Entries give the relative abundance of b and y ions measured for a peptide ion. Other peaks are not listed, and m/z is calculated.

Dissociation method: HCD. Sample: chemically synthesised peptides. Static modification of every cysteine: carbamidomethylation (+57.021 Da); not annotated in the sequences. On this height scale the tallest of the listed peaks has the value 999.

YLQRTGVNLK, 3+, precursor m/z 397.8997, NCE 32
[932.495, 22] [b8] [915.537, 22] [y8] [818.452, 22] [b7] [719.383, 22] [b6] [631.377, 65] [y6] [530.330, 65] [y5]
[514.814, 988] [y9^2+] [473.308, 22] [y4] [458.272, 999] [y8^2+] [394.243, 98] [y7^2+] [374.240, 152] [y3] [277.155, 65] [b2]
[260.197, 358] [y2] [147.113, 869] [y1]

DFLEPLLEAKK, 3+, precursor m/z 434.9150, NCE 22
[798.508, 511] [y7] [715.366, 24] [b6] [701.456, 36] [y6] [602.282, 36] [b5] [594.355, 24] [y10^2+] [588.372, 131] [y5]
[520.821, 999] [y9^2+] [505.229, 36] [b4] [475.287, 95] [y4] [464.279, 190] [y8^2+] [399.758, 963] [y7^2+] [376.187, 59] [b3]
[346.245, 48] [y3] [294.689, 36] [y5^2+] [263.103, 380] [b2] [147.113, 24] [y1]

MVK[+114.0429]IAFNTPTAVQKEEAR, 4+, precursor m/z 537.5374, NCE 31
[1128.601, 70] [y10] [1031.548, 60] [y9] [930.500, 80] [y8] [918.487, 30] [b7] [859.463, 80] [y7] [837.944, 40] [y15^2+]
[822.451, 30] [b14^2+] [804.444, 70] [b6] [781.402, 90] [y14^2+] [760.395, 150] [y6] [745.884, 50] [y13^2+] [672.701, 30] [y17^3+]
[672.349, 140] [y12^2+] [657.375, 90] [b5] [639.678, 50] [y16^3+] [634.664, 10] [b16^3+] [632.336, 140] [y5] [615.328, 260] [y11^2+]
[586.338, 40] [b4] [564.804, 999] [y10^2+] [521.271, 90] [y14^3+] [516.278, 190] [y9^2+] [510.271, 40] [b8^2+] [504.241, 100] [y4]
[473.254, 90] [b3] [465.754, 110] [y8^2+] [459.747, 20] [b7^2+] [430.235, 40] [y7^2+] [410.554, 20] [y11^3+] [380.701, 20] [y6^2+]
[376.872, 110] [y10^3+] [375.199, 40] [y3] [316.672, 10] [y5^2+] [246.156, 90] [y2] [231.116, 100] [b2] [188.103, 30] [y3^2+]
[175.119, 30] [y1]

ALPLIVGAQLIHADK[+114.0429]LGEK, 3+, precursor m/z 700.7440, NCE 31
[1493.807, 20] [y13] [1237.690, 40] [y10] [1124.606, 70] [y9] [1011.522, 200] [y8] [958.552, 420] [y17^2+] [910.025, 240] [y16^2+]
[874.463, 100] [y7] [853.483, 939] [y15^2+] [803.426, 70] [y6] [796.941, 999] [y14^2+] [747.407, 709] [y13^2+] [718.896, 90] [y12^2+]
[688.399, 70] [y5] [683.378, 40] [y11^2+] [619.349, 20] [y10^2+] [607.418, 20] [b6] [508.349, 50] [b5] [506.265, 70] [y8^2+]
[446.261, 30] [y4] [333.177, 70] [y3] [282.181, 70] [b3] [276.155, 20] [y2] [185.128, 110] [b2] [147.113, 70] [y1]

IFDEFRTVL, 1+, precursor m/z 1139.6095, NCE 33
[1026.526, 779] [y8] [1008.515, 120] [b8] [909.446, 110] [b7] [879.457, 90] [y7] [808.399, 310] [b6] [764.430, 999] [y6]
[652.298, 40] [b5] [635.388, 679] [y5] [505.229, 180] [b4] [488.319, 70] [y4] [376.187, 160] [b3] [261.160, 80] [b2]

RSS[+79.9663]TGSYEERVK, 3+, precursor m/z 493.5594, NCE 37
[967.484, 20] [y8] [910.463, 90] [y7] [823.431, 330] [y6] [660.367, 999] [y5] [656.240, 80] [b6] [617.248, 20] [b10^2+]
[569.208, 120] [b5] [531.325, 659] [y4] [512.186, 20] [b4] [484.246, 20] [y8^2+] [455.735, 50] [y7^2+] [412.219, 130] [y6^2+]
[411.139, 20] [b3] [402.282, 190] [y3] [330.687, 40] [y5^2+] [266.166, 40] [y4^2+] [246.181, 30] [y2] [244.140, 250] [b2]
[201.645, 30] [y3^2+] [147.113, 110] [y1]

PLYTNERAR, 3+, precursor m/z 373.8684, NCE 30
[746.390, 70] [y6] [645.343, 30] [y5] [511.773, 999] [y8^2+] [455.230, 969] [y7^2+] [402.257, 40] [y3] [373.699, 190] [y6^2+]
[323.175, 20] [y5^2+] [246.156, 40] [y2] [211.144, 50] [b2] [201.632, 60] [y3^2+] [175.119, 140] [y1]

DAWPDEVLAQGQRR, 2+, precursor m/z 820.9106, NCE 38
[1268.671, 240] [y11] [1171.618, 60] [y10] [1056.591, 90] [y9] [828.480, 120] [y7] [763.397, 500] [y13^2+] [727.879, 110] [y12^2+]
[715.396, 90] [y6] [714.273, 40] [b6] [644.359, 50] [y5] [634.839, 779] [y11^2+] [586.313, 30] [y10^2+] [528.799, 999] [y9^2+]
[516.300, 70] [y4] [464.278, 170] [y8^2+] [414.744, 40] [y7^2+] [373.151, 80] [b3] [331.220, 30] [y2] [187.071, 80] [b2]
[175.119, 539] [y1]

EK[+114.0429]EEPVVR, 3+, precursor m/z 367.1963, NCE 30
[728.394, 40] [y6] [630.273, 60] [b4] [599.351, 50] [y5] [501.230, 100] [b3] [470.309, 999] [y4] [373.256, 599] [y3]
[372.188, 80] [b2] [274.187, 909] [y2] [235.658, 360] [y4^2+] [175.119, 470] [y1]

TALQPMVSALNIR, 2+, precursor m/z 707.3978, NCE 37
[1241.703, 10] [y11] [1128.619, 60] [y10] [1000.561, 999] [y9] [903.508, 90] [y8] [772.468, 120] [y7] [673.399, 190] [y6]
[586.367, 40] [y5] [515.330, 30] [y4] [500.784, 20] [y9^2+] [414.235, 20] [b4] [402.246, 20] [y3] [288.203, 20] [y2]
[286.176, 130] [b3] [175.119, 70] [y1] [173.092, 320] [b2]

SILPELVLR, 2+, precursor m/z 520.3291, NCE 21
[839.535, 260] [y7] [726.451, 999] [y6] [629.398, 20] [y5] [500.355, 20] [y4] [420.271, 659] [y7^2+] [387.271, 10] [y3]
[363.729, 559] [y6^2+] [314.207, 350] [b3] [288.203, 10] [y2] [201.123, 509] [b2]

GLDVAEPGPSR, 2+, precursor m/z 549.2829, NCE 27
[927.453, 200] [y9] [812.426, 130] [y8] [713.358, 669] [y7] [642.321, 290] [y6] [585.288, 120] [b6] [513.278, 999] [y5]
[456.245, 80] [b5] [416.225, 30] [y4] [406.717, 10] [y8^2+] [385.208, 90] [b4] [359.204, 20] [y3] [286.140, 410] [b3]
[257.143, 10] [y5^2+] [171.113, 100] [b2]